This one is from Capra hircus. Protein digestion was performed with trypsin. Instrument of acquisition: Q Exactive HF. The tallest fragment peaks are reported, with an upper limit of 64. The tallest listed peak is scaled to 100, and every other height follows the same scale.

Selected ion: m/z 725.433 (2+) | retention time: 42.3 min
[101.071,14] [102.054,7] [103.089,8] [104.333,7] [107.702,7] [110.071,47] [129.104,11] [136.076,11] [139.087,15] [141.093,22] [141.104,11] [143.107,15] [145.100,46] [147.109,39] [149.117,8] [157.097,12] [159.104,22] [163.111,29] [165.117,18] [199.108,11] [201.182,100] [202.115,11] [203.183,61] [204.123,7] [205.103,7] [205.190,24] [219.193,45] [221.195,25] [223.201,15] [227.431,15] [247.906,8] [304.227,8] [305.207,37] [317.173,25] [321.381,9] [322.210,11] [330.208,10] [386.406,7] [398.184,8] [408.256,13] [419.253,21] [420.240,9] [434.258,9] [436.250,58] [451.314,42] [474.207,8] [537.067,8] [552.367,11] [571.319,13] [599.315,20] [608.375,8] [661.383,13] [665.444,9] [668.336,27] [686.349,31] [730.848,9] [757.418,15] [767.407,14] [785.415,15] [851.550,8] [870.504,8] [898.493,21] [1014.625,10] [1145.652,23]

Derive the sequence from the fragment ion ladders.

The neutral mass of the precursor (m/z 725.433, 2+) is 1448.851 Da.

The y ions, taken from the C-terminus, build up from water plus a proton (19.018):
y1 451.314: +432.296 = K(+304.21)
y2 552.367: +101.053 = T
y3 665.444: +113.077 = L/I
y5 851.550: +186.106 = a gap that fits S + V (order open)
y6 1014.625: +163.075 = Y
From the final y ion to the full peptide (MH+): 435.23 = M with the terminal +304.21

In the b series, reading runs from the N-terminus and begins at a proton (1.007):
b1 436.250: +435.243 = M with the terminal +304.21
b2 599.315: +163.065 = Y
b3 686.349: +87.034 = S
b4 785.415: +99.066 = V
b5 898.493: +113.078 = L/I
Last b ion to MH+ minus water: 533.36 = a gap that fits K(+304.21) + T (order open)

Spectrum assigned to (+304.21)-MYSVLTK(+304.21) (calc. 1448.852 Da). The masses do not tell L from I, so that choice is not read from the ladders.

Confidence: 99%
Peak annotations: {"b1": 436.250, "y1": 451.314, "b3": 686.349, "b3-H2O": 668.336, "b5": 898.493, "b2": 599.315, "a4": 757.418, "b4": 785.415, "b4-H2O": 767.407, "a1": 408.256, "a2": 571.319, "imm Y": 136.076, "y2": 552.367, "y6": 1014.625, "y3": 665.444, "a5": 870.504, "y5": 851.550}